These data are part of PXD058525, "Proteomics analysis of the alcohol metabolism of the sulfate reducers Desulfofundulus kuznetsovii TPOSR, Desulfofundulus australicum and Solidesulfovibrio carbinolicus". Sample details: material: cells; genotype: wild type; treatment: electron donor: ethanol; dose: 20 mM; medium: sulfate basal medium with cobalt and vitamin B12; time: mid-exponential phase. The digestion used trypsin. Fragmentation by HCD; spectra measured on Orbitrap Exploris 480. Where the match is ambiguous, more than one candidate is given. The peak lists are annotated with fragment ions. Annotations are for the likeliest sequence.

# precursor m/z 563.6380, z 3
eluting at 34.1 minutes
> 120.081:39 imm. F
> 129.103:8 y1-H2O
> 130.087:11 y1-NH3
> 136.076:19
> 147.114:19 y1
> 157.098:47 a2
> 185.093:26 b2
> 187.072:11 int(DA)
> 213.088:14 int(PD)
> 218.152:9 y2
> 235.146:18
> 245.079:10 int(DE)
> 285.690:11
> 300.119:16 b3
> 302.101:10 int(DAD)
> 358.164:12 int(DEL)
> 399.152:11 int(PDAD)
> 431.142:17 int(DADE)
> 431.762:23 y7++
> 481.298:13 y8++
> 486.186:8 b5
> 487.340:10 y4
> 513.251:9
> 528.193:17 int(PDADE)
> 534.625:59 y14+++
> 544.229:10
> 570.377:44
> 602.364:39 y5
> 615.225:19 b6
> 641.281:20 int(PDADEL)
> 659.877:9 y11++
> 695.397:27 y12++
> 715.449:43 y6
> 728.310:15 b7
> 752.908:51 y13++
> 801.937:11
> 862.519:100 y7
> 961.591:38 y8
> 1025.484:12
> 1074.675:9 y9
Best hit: SPDADELVFLDRLAK
Posterior probability: 99%
Modified residues: none; Calculated monoisotopic mass: 1687.8781 Da; Error: +8.3 ppm; Intensity explained: 85%; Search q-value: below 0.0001; Residues whose order the peaks leave open: R12-L13